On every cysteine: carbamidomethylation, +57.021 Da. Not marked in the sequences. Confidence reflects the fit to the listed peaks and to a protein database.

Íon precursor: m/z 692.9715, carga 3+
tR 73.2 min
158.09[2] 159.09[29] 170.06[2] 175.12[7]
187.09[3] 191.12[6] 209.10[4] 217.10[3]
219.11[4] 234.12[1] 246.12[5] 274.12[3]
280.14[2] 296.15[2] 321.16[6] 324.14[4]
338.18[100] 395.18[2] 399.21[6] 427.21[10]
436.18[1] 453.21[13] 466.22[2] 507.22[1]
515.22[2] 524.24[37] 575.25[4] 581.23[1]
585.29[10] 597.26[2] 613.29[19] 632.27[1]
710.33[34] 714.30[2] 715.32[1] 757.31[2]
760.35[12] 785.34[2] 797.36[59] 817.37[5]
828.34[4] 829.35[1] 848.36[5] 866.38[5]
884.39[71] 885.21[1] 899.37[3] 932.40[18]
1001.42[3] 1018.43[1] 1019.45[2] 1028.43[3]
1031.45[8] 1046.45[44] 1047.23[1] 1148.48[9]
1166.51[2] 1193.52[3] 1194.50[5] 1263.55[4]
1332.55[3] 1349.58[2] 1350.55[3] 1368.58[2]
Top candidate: FAAHWFGDNFSSWADYR - 99%
Modified residues: none
Chemical formula: C99H121N25O26
Backbone bonds with an ion: 14 of 16
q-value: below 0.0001
Neutral mass: 2075.893 Da
Order taken from the database: F1-A2, A3-H4
Explained peaks: 175.12 y1, 338.18 y2, 453.21 y3, 524.24 y4, 710.33 y5, 797.36 y6, 884.39 y7, 1031.45 y8, 219.11 b2, 427.21 b4, 613.29 b5, 760.35 b6, 817.37 b7, 932.40 b8, 1046.45 b9, 1193.52 b10, 597.26 b10++, 158.09 y1-NH3, 321.16 y2-NH3, 436.18 y3-NH3, 507.22 y4-NH3, 866.38 y7-H2O, 1028.43 b9-H2O, 515.22 b9-NH3++, 1349.58 b12-H2O, 1350.55 b12-NH3, 191.12 a2, 399.21 a4, 585.29 a5, 209.10 AH internal, 246.12 SW-CO internal, 274.12 SW internal, 280.14 AAH internal, 296.15 HW-CO internal, 324.14 HW internal, 395.18 AHW internal, 466.22 AAHW internal, 159.09 immonium W

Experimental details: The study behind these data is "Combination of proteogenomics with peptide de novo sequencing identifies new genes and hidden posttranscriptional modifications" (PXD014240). Sample from Sordaria macrospora. Proteogenomics study refining the genome annotation of the model fungus Sordaria macrospora by combining database searches, six-frame translation and de novo peptide sequencing. Wild-type mycelium was grown in different media (BMM, CM, SWG) and for different times (2 to 7 days) to cover developmental and physiological states, including detection of A-to-I RNA editing events. Recorded for this sample: strain: R19027 (wild type); genotype: wild type; genome: PRJNA391581; material: mycelium; time: 7 days; medium: BMM liquid medium; method: trypsin digestion, pH 8. The proteins had been digested by trypsin.